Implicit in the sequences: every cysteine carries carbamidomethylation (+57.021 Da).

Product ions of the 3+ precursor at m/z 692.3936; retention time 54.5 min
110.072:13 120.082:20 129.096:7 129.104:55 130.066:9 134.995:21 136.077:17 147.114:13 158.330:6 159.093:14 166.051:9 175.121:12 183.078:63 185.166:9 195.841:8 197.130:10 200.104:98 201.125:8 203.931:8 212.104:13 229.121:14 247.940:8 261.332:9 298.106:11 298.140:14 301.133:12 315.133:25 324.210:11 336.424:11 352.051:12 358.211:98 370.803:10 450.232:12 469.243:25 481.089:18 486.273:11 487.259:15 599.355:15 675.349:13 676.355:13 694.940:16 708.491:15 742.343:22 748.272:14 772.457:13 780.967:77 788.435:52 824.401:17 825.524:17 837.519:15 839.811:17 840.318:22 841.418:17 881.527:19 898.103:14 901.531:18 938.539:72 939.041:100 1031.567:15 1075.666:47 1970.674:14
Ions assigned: 939.041 y17^2 isotope, 358.211 y3, 200.104 b2, 780.967 y14^2, 938.539 y17^2, 183.078 b2-NH3, 129.104 y1-H2O, 1075.666 y9, 315.133 b3, 469.243 y4-NH3, 825.524 y7, 694.940 y12^2, 599.355 y5, 110.072 Imm-H, 147.114 y1, 212.104 int(PN), 772.457 y14-NH3^2, 298.106 b3-NH3, 486.273 y4, 201.125 int(SL)
Peptide matches:
#1 AQDSLGN[+0.9840]TVLHILILQPNK (99%)
PTMs: deamidation on N7 | Chemical formula: C92H155N25O29 | Calculated monoisotopic mass: 2074.1423 Da | Bonds covered: 10 of 18 | Measured neutral mass: 2074.159 Da | Residues whose order the peaks leave open: A1-Q2, S4-L5, G6-N7, T8-L10, H11-I12, P17-N18

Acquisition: Derived from Homo sapiens. Enzyme: trypsin. How were the ions fragmented? By HCD.